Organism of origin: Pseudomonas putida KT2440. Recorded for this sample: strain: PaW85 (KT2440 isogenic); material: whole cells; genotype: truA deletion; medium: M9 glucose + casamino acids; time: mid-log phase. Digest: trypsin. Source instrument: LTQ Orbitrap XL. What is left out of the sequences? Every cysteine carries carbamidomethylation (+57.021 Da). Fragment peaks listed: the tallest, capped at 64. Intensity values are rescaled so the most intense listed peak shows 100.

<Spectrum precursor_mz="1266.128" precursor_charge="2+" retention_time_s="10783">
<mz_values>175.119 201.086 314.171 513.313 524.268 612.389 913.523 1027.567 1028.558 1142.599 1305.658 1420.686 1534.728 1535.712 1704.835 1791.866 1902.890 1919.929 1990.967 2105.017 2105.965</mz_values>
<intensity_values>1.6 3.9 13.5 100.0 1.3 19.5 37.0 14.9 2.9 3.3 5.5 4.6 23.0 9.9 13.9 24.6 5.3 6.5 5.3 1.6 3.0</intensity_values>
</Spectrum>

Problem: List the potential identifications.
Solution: AELLNAQSGINDYDNPGFVPLQR - very strong

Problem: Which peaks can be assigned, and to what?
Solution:
175.119 y1+
201.086 b2+
314.171 b3+
513.313 y4+
524.268 b5-NH3+
612.389 y5+
913.523 y8+
1027.567 y9+
1142.599 y10+
1305.658 y11+
1420.686 y12+
1534.728 y13+
1704.835 y15+
1791.866 y16+
1902.890 y17-NH3+
1919.929 y17+
1990.967 y18+
2105.017 y19+

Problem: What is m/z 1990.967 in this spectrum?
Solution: mz=1990.967; ion=y18+; description=the last 18 residues (AQSGINDYDNPGFVPLQR), charge 1+

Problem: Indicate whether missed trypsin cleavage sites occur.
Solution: No.

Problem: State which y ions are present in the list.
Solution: y1, y4, y5, y8, y9, y10, y11, y12, y13, y15, y16, y17, y18 and y19.